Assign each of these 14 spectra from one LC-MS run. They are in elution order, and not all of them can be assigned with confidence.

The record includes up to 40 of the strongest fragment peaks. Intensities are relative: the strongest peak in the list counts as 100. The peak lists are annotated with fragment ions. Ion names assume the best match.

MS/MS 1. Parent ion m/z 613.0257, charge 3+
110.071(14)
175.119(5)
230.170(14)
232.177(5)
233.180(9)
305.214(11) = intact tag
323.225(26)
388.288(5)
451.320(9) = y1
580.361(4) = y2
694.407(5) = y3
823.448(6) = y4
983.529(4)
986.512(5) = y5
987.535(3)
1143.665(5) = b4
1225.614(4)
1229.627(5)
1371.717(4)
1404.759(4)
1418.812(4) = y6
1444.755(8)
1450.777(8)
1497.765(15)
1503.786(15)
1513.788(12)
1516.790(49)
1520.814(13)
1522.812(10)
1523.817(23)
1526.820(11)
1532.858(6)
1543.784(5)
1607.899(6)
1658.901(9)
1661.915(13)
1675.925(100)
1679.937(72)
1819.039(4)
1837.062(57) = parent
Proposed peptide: (+304.21)-NK(+304.21)YENEK(+304.21) - 90%
Modified residues: a TMTpro tag on the N-terminus, a TMTpro tag on K2 and a TMTpro tag on K7
Protein: BICD cargo adaptor 1 (Bicd1, A0A8I5ZKI9)
Stretches of unproven order: none

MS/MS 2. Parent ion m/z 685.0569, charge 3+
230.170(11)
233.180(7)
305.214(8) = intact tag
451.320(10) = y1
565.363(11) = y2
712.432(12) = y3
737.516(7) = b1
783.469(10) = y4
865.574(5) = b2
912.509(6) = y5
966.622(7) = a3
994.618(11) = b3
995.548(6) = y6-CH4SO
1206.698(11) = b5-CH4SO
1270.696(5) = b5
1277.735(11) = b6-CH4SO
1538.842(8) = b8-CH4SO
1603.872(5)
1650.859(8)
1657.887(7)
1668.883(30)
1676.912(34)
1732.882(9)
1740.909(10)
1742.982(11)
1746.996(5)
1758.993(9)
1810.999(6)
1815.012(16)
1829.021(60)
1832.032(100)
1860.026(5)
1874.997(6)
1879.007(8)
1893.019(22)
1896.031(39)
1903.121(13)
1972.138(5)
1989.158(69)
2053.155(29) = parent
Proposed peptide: (+304.21)-K(+304.21)QEM(+15.99)EAFNK(+304.21) - 90%
Modified residues: a TMTpro tag on the N-terminus, a TMTpro tag on K1, oxidation on M4 and a TMTpro tag on K9
Protein: Spectrin beta chain, non-erythrocytic 2 (Sptbn2, Q9QWN8)
Stretches of unproven order: none

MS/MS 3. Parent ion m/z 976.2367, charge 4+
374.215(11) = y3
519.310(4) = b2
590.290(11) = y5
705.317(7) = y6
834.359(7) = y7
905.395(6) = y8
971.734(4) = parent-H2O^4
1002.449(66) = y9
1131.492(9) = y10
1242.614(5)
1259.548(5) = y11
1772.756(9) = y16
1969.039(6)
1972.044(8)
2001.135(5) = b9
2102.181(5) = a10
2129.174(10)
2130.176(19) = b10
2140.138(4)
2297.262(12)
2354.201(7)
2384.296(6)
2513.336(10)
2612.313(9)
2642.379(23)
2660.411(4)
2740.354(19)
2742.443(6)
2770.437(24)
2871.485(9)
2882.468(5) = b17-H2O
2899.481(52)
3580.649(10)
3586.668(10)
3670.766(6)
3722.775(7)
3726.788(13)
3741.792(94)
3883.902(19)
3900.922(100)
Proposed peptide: (+304.21)-VDEEEK(+304.21)EK(+304.21)TEPASEEQEPAEDTDQAR - 90%
Modified residues: a TMTpro tag on the N-terminus, a TMTpro tag on K6 and a TMTpro tag on K8
Protein: A-kinase anchor protein 12 (Akap12, Q5QD51)
Stretches of unproven order: V1-D2, E3-T9, P11-E15, T22-D23, Q24-R26

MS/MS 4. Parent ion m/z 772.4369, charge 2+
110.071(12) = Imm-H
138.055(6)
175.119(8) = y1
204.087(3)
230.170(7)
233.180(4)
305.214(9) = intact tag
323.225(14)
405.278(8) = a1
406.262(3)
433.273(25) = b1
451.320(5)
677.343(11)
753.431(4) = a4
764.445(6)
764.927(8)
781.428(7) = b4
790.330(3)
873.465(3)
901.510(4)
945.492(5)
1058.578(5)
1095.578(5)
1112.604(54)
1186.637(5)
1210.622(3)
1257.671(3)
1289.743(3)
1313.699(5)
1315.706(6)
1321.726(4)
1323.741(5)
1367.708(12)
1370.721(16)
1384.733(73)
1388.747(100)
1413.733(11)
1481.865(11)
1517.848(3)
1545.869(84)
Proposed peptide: (+304.21)-QPNHYLQALR - 90%
Modified residues: a TMTpro tag on the N-terminus
Protein: Copine-6 (Cpne6, A6KH05)
Stretches of unproven order: P2-H4, Y5-L9

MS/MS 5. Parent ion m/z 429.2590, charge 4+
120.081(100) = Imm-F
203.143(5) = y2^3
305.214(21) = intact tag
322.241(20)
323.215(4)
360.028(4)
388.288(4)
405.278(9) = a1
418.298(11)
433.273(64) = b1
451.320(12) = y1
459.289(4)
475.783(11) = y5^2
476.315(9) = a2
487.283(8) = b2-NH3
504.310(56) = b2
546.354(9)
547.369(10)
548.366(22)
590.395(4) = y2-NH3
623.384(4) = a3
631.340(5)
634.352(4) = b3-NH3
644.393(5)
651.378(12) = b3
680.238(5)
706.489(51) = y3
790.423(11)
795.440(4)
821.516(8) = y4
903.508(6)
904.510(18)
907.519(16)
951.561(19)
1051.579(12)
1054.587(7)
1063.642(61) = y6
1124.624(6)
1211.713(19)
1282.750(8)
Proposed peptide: (+304.21)-QAFLEDVRK(+304.21) - 99%
Modified residues: a TMTpro tag on the N-terminus and a TMTpro tag on K9
Stretches of unproven order: none

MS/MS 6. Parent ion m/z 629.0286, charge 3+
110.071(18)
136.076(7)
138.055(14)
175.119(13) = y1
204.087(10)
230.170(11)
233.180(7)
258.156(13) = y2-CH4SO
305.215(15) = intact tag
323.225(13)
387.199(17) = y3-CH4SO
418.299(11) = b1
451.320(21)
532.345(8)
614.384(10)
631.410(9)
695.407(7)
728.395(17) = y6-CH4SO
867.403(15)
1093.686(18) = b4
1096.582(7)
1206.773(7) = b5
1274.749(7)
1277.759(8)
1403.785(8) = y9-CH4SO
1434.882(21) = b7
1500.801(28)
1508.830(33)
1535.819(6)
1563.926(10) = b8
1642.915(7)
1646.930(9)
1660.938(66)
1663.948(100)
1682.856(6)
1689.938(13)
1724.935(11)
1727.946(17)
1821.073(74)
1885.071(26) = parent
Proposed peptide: (+304.21)-LK(+304.21)QDILDEM(+15.99)R - 90%
Modified residues: a TMTpro tag on the N-terminus, a TMTpro tag on K2 and oxidation on M9
Protein: ENAH, actin regulator (Enah, A0A8I6GMP8)
Stretches of unproven order: K2-D4, L6-D7

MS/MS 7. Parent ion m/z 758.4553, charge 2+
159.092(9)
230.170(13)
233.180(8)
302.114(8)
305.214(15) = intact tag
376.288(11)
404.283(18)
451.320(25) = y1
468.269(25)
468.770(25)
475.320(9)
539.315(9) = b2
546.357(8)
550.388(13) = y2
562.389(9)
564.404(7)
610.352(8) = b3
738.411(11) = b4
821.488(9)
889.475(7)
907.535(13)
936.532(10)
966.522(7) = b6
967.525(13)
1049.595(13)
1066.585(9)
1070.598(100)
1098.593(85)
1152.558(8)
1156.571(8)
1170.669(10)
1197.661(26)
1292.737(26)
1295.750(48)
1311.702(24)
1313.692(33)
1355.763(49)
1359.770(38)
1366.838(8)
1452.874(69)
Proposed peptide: (+304.21)-YAAQLDVK(+304.21) - 90%
Modified residues: a TMTpro tag on the N-terminus and a TMTpro tag on K8
Protein: Signal-induced proliferation-associated 1 like 3 (Sipa1l3, F1LYG2)
Stretches of unproven order: Y1-A2, L5-D6

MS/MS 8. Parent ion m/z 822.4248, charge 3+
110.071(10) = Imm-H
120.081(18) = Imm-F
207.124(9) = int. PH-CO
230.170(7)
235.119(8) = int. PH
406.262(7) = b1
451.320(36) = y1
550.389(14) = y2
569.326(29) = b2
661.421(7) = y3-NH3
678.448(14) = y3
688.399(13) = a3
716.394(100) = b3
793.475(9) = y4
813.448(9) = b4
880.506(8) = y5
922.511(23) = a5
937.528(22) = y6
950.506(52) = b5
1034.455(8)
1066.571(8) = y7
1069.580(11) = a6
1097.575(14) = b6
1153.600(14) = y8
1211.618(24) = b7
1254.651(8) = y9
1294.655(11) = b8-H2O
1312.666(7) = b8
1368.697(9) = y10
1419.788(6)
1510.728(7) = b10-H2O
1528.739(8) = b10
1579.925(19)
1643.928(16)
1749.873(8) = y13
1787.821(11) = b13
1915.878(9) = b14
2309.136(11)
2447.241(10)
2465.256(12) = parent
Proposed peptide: (+304.21)-TYFPHFNTSEGSDQVK(+304.21) - 99%
Modified residues: a TMTpro tag on the N-terminus and a TMTpro tag on K16
Stretches of unproven order: none

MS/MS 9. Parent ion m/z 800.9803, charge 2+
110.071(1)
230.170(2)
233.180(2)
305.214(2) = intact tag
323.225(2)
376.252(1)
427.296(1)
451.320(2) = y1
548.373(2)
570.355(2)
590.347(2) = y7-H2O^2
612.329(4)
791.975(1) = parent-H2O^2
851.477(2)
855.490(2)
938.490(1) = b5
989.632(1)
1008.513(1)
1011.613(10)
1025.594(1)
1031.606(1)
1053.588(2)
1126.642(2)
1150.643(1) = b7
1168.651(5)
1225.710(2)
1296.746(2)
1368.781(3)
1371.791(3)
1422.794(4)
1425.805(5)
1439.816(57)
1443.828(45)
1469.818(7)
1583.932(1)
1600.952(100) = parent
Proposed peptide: (+304.21)-VNYEQIVK(+304.21) - 60% or (+304.21)-DGLAPPPTPK(+304.21) - 10%

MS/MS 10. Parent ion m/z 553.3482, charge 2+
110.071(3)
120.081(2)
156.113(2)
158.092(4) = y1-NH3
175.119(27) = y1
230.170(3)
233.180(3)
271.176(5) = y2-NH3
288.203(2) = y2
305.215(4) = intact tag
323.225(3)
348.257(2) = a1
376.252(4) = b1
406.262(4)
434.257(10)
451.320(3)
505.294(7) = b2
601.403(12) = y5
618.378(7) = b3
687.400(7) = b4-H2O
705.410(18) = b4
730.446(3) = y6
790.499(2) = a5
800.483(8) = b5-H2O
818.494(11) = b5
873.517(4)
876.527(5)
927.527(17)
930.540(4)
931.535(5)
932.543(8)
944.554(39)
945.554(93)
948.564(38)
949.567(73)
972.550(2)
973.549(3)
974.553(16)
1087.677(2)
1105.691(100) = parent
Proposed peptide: (+304.21)-AELSLLR - 99%
Modified residues: a TMTpro tag on the N-terminus
Protein: Transmembrane anterior posterior transformation 1 (Tapt1, A0A8I6A632)
Stretches of unproven order: none

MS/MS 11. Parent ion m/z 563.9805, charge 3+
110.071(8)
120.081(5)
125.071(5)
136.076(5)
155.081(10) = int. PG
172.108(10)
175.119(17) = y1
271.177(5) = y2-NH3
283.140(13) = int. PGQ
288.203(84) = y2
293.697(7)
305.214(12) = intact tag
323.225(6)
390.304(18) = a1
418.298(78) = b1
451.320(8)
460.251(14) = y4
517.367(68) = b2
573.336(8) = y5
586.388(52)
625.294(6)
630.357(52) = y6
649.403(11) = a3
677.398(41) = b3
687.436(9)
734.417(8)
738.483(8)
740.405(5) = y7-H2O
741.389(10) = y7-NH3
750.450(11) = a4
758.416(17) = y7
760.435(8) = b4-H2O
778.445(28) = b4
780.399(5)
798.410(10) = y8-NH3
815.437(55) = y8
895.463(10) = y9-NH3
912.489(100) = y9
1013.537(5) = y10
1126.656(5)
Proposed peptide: (+304.21)-IVC(+57.02)TPGQGLGDLR - 99%
Modified residues: a TMTpro tag on the N-terminus and carbamidomethylation on C3
Protein: Transportin 3 (Tnpo3, D4AAM0)
Stretches of unproven order: G10-D11

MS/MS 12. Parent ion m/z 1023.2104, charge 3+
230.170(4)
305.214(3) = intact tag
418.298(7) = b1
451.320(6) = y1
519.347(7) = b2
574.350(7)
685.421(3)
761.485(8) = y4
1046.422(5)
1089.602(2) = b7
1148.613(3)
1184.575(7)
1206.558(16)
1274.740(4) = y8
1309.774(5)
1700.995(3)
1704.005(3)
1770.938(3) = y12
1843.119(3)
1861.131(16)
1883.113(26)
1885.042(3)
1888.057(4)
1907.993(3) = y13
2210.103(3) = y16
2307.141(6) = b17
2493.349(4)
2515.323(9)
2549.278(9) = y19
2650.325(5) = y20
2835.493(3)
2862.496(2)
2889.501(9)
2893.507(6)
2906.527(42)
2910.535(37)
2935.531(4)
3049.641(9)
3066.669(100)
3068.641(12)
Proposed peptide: (+304.21)-LTPLEAC(+57.02)AHSFFDELRDPNVK(+304.21) - 90%
Modified residues: a TMTpro tag on the N-terminus, carbamidomethylation on C7 and a TMTpro tag on K21
Protein: Glycogen synthase kinase-3 beta (Gsk3b, P18266)
Stretches of unproven order: P3-E5, A6-C7, S10-D13, E14-D17, P18-V20

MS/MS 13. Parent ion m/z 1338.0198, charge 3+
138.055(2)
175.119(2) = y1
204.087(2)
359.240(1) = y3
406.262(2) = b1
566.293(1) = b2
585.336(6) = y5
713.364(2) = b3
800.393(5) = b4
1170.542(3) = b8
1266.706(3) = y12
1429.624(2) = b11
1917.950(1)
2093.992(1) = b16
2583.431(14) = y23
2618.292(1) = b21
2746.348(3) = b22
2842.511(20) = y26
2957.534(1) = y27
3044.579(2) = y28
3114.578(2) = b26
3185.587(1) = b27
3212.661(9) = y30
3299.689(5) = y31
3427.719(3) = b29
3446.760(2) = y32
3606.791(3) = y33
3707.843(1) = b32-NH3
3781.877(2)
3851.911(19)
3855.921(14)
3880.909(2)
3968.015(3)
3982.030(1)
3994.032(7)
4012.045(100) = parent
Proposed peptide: (+304.21)-TC(+57.02)FSPASDGSDFTFLRPLSVQQPSALALEPEALR - 90%
Modified residues: a TMTpro tag on the N-terminus and carbamidomethylation on C2
Stretches of unproven order: P5-A6, G9-D11, F12-R16, P17-Q21, P23-L26, L28-E29, P30-E31, A32-L33

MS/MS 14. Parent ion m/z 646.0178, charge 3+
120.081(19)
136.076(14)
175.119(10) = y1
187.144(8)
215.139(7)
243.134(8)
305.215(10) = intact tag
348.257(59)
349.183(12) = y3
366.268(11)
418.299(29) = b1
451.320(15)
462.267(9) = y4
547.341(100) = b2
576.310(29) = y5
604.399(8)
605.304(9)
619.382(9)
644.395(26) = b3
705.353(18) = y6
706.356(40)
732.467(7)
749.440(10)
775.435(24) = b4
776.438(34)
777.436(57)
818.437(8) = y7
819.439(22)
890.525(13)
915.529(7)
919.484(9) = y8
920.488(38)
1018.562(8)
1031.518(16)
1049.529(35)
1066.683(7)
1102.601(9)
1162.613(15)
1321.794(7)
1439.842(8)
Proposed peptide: (+304.21)-IEPMLETLENLSSR - 99%
Modified residues: a TMTpro tag on the N-terminus
Protein: Microtubule-actin cross-linking factor 1 (Macf1, D3ZHV2)
Stretches of unproven order: L5-E6

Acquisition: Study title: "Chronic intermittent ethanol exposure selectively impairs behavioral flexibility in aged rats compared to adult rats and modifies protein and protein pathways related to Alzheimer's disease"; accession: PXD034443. Organism of origin: Rattus norvegicus. Sample conditions: material: hippocampus; time: aged (70 weeks old at start); tmt mix: ethanol gavage and water gavage rats; fraction: 6. Proteins were proteolysed with trypsin. Measurements were performed with Q Exactive HF as the instrument.